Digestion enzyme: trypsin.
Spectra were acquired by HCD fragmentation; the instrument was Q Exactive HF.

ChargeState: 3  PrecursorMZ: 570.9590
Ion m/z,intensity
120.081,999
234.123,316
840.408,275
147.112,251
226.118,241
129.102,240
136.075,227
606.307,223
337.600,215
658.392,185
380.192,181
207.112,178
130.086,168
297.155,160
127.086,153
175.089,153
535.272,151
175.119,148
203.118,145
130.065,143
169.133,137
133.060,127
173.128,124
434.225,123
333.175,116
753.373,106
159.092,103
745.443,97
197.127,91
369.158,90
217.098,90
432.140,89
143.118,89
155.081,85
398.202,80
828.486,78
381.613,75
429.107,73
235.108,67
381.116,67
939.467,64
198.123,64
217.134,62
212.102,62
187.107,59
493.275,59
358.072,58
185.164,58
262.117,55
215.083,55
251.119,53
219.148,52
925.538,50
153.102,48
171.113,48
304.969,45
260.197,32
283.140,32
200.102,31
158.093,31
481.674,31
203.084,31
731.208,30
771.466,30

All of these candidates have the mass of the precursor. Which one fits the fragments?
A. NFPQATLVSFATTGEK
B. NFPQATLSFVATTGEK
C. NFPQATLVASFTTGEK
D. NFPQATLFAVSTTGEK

A
Matching the b and y ions to the spectrum gives 9 for A, 7 for B, 7 for C and 6 for D.

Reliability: near certain
Fragment ions: y1 = 147.112, y3 = 333.175, y4 = 434.225, y5 = 535.272, y6 = 606.307, y7 = 753.373, y8 = 840.408, y9 = 939.467, b2 = 262.117, y1-H2O = 129.102, y1-NH3 = 130.086, a2 = 234.123, int(PQA) = 297.155, int(PQAT) = 398.202, imm. F = 120.081